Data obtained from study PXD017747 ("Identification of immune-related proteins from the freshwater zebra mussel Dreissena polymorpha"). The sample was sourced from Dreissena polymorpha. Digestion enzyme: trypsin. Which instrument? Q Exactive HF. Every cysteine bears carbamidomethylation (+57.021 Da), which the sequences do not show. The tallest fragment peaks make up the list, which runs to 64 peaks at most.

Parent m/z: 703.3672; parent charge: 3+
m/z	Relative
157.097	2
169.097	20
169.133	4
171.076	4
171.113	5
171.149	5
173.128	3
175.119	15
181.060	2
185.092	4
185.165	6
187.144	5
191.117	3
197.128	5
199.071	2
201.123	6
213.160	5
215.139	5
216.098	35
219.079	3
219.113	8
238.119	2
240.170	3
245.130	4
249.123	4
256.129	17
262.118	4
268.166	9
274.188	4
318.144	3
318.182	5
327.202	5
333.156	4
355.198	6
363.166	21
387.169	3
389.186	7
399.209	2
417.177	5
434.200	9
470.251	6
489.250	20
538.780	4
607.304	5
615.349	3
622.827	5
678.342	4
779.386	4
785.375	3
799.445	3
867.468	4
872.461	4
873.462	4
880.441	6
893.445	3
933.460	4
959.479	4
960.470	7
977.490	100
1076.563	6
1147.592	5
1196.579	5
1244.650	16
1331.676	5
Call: TNFAVLMSPAVPTTAHAHSR (strong)
Modified residues: none | Formula: C92H146N28O27S | Mass error: +7.8 ppm | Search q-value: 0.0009 | Organism: Dreissena polymorpha | Precursor neutral mass: 2107.080 Da | Peptide ends: one end was not made by the enzyme | Order taken from the database: T1-N2, V5-M7, H18-S19
Marked peaks:
175.12  y1
399.21  y3
470.25  y4
607.30  y5
678.34  y6
779.39  y7
880.44  y8
977.49  y9
489.25  y9(2+)
1076.56  y10
538.78  y10(2+)
1147.59  y11
1244.65  y12
622.83  y12(2+)
1331.68  y13
873.46  y17(2+)
216.10  b2
363.17  b3
434.20  b4
959.48  y9-18
960.47  y9-17
199.07  b2-17
417.18  b4-17
157.10  int(SP-28)
169.10  int(PA)
169.13  int(VP-28)
171.11  int(AV)
185.09  int(SP)
185.17  int(VL-28)
191.12  int(FA-28)
197.13  int(VP)
213.16  int(VL)
219.08  int(MS)
219.11  int(FA)
238.12  int(SPA-18)
245.13  int(LM)
256.13  int(SPA)
262.12  int(NF)
268.17  int(PAV)
318.18  int(FAV)
333.16  int(NFA)
355.20  int(SPAV)
387.17  int(MSPA)